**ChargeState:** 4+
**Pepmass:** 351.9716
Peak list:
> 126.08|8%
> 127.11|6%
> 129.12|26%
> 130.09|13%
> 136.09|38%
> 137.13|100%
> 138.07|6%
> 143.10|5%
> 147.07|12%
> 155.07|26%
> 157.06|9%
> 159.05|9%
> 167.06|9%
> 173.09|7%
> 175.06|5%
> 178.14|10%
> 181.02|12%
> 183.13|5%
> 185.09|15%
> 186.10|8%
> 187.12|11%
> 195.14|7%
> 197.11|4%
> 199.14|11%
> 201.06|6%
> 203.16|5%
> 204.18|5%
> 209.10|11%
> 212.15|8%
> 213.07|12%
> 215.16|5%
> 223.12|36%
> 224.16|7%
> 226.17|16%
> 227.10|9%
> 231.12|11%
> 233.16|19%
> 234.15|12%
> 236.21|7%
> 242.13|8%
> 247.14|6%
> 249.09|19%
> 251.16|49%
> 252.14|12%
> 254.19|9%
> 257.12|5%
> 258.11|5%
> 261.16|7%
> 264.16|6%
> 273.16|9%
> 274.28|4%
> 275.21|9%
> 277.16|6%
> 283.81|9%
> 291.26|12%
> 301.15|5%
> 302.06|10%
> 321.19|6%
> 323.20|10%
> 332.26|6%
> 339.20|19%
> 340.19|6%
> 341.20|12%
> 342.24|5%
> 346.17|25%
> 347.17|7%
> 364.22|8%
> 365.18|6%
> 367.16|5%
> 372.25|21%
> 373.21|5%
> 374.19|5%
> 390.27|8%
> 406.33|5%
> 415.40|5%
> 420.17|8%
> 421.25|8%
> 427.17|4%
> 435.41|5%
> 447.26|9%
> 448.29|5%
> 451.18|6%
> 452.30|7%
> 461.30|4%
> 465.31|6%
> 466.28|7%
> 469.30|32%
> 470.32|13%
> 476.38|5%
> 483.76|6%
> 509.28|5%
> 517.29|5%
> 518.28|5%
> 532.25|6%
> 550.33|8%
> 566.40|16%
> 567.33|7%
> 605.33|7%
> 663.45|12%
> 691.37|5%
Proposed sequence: HLLTLK(+8)DDAVK(+8)K(+8) (confidence 0.99)
Monoisotopic mass: 1403.8562 Da | Mass error: +0.7 ppm | Bonds covered: 8 of 11 | Source protein: Something about silencing protein 10 (UTP3, Q9NQZ2) | Position in protein: 324-335 | Residues the ladder does not order: H1-L2, L5-K6
Annotation: 137.13 [y1-H2O], 155.07 [y1], 223.12 [a2], 251.16 [b2], 291.26 [y2], 346.17 [y6^2 or b3-H2O], 364.22 [b3], 372.25 [y3-H2O or b10^3], 390.27 [y3], 447.26 [b4-H2O], 461.30 [y4], 465.31 [b4], 691.37 [y6]

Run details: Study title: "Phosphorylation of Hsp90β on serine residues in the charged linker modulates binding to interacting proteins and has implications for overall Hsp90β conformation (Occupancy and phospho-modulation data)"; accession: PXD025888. Sampled organism(s): Homo sapiens. Note that the instrument was Orbitrap Fusion. Fragment masses are of low resolution, good to about 0.5 m/z.